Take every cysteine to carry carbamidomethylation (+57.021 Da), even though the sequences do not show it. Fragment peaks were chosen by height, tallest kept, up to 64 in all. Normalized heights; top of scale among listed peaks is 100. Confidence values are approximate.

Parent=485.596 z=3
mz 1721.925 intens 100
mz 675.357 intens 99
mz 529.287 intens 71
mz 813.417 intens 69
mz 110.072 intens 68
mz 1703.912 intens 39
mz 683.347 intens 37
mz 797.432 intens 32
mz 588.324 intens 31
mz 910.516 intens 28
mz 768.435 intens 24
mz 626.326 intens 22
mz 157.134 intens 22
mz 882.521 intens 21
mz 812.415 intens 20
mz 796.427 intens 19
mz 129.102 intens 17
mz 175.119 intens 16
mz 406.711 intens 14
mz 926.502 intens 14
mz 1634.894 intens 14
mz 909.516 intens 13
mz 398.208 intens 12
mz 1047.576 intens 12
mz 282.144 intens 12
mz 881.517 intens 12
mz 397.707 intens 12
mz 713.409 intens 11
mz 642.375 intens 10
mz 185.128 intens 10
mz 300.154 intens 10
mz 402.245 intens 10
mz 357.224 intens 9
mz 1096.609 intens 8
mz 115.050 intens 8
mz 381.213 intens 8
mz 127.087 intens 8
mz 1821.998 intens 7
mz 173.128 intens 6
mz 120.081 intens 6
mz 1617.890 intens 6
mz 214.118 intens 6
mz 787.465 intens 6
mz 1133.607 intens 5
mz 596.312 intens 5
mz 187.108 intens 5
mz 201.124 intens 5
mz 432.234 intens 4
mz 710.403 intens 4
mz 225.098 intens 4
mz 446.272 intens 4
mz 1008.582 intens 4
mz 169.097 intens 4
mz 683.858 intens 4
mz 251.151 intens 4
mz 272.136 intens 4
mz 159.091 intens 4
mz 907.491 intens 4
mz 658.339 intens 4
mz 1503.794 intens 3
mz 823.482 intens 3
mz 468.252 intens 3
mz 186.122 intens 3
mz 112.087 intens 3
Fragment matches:
175.119 → y(1) +R
432.234 → y(3) +AW
529.287 → y(4) +P
642.375 → y(5) +L
713.409 → y(6) +A
185.128 → b(2) +AI
813.417 → b(8)
926.502 → b(9) +L
683.858 → y(12)-NH3++
398.208 → b(8)-H2O++
157.134 → a(2)
112.087 → R-NH3 immonium
159.091 → W immonium
Hits:
#1 AIEAADK(+43.01)ALPAWR [85%]
Modifications: carbamylation on K7; Chemical formula: C65H103N19O19; Theoretical neutral mass: 1453.7678 Da; Matched intensity: 24%; Bonds covered: 6 of 12; Neutral mass: 1453.766 Da; Order not shown by the fragments: A1-I2, E3-K7, A11-W12

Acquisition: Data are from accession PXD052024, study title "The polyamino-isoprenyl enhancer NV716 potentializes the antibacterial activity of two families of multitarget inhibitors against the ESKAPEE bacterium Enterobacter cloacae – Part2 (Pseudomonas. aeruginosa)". Sample organism: Pseudomonas aeruginosa BWHPSA046. Recorded for this sample: strain: PAO1; material: total cell lysate; extract: streptavidin enrichment of desthiobiotin-clicked proteins. Proteins were subjected to digestion with trypsin. Source instrument: Q Exactive Plus. Note that fragments of known charge are reported as if singly charged.